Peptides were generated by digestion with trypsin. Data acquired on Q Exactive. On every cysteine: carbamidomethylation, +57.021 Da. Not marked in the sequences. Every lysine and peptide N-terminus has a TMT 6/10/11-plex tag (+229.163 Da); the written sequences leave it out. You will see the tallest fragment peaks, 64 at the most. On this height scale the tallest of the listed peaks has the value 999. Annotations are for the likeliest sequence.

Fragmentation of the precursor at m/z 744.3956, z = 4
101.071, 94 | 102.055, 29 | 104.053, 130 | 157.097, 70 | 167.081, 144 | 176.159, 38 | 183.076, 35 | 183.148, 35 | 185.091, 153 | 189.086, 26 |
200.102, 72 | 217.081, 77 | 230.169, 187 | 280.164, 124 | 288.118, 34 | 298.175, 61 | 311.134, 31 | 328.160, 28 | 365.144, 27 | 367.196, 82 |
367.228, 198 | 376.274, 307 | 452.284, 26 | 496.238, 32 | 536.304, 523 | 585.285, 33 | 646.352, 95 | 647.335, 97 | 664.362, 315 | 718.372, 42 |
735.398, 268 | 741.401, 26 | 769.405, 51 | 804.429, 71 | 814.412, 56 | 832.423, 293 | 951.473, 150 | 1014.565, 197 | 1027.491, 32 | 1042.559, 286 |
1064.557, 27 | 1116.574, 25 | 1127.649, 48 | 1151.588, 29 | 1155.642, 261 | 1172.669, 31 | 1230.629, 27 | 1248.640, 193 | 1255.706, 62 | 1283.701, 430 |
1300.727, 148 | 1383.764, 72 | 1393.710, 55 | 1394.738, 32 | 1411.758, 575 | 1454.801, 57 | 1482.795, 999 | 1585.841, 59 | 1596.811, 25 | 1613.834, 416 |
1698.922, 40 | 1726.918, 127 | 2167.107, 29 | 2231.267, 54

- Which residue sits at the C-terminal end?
  K, lysine.

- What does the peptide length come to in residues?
  23 amino acid residues.

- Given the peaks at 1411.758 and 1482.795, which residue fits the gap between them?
  A difference of 71.037 is observed; it matches alanine (A), residue mass 71.037.

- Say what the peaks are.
  immonium Q: 101.071
immonium E: 102.055
immonium M: 104.053
internal-PS-CO: 157.097
internal-PS-H2O: 167.081
internal-PS: 185.091
internal-SE-CO: 189.086
internal-QA: 200.102
internal-SE: 217.081
whole tag: 230.169
internal-IPS-H2O: 280.164
internal-SEA: 288.118
internal-IPS: 298.175
internal-QQA: 328.160
b1+: 367.228
y1+: 376.274
internal-PILQ: 452.284
y2+: 536.304
internal-PSLSEA: 585.285
y3-H2O+: 646.352
y3-NH3+: 647.335
y3+: 664.362
y4-NH3+: 718.372
y4+: 735.398
a6+: 804.429
b6-H2O+: 814.412
b6+: 832.423
y6+: 951.473
a8+: 1014.565
b8+: 1042.559
y7+: 1064.557
a9+: 1127.649
y8+: 1151.588
b9+: 1155.642
y9-H2O+: 1230.629
y9+: 1248.640
a10+: 1255.706
b10+: 1283.701
a11+: 1383.764
b11-NH3+: 1394.738
b11+: 1411.758
a12+: 1454.801
b12+: 1482.795
a13+: 1585.841
b13-NH3+: 1596.811
b13+: 1613.834
a14+: 1698.922
b14+: 1726.918

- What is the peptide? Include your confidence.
  HPGSSHPILQQAMIPSLSEAQCK
Certainty: near certain

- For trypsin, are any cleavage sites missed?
  No site was missed.